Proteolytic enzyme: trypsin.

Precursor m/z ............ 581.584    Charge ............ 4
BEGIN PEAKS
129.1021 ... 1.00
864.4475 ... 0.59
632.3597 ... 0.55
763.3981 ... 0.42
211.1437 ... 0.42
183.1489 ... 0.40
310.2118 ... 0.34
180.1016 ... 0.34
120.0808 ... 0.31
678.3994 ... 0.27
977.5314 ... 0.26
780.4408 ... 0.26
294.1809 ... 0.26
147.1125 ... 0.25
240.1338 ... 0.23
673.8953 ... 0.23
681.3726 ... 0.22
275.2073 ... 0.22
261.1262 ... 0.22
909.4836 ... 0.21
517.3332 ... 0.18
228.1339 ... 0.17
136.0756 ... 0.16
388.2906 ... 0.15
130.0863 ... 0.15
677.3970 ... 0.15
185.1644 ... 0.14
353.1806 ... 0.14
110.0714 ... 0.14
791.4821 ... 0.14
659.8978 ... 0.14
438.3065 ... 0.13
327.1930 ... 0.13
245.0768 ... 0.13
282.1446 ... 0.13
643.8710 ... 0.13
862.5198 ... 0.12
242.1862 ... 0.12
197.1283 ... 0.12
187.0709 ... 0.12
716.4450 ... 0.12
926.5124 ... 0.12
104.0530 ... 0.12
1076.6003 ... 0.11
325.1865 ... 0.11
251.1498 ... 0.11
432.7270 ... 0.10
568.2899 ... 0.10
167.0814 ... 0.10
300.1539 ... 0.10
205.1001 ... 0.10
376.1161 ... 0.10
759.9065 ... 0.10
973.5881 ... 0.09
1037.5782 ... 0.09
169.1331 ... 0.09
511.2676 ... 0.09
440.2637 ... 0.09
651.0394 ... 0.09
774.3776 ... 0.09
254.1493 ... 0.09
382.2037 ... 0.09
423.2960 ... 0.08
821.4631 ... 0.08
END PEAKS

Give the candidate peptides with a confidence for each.
- LM(+15.99)IHGLVEKPIVLTMDELKK [0.99]

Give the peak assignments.
104.0530 is imm. M, 110.0714 is imm. H, 129.1021 is y1-H2O+, 130.0863 is y1-NH3+, 147.1125 is y1+, 183.1489 is PI-CO internal, 197.1283 is b2-CH4SO+, 211.1437 is PI internal, 242.1862 is LK internal, 245.0768 is DE internal, 251.1498 is IH internal, 261.1262 is b2+, 275.2073 is y2+, 310.2118 is b3-CH4SO+, 376.1161 is MDE internal, 382.2037 is y6++, 388.2906 is y3+, 423.2960 is PIVL internal, 432.7270 is y7++, 438.3065 is KPIV internal, 511.2676 is b4+, 517.3332 is y4+, 568.2899 is b5+, 632.3597 is y5+, 643.8710 is y11++, 673.8953 is b12++, 681.3726 is b6+, 716.4450 is b7-CH4SO+, 763.3981 is y6+, 780.4408 is b7+, 864.4475 is y7+, 909.4836 is b8+, 977.5314 is y8+, 1037.5782 is b9+, 1076.6003 is y9+

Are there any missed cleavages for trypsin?
1 skipped, after K19.

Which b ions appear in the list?
b2, b4, b5, b6, b7, b8, b9 and b12.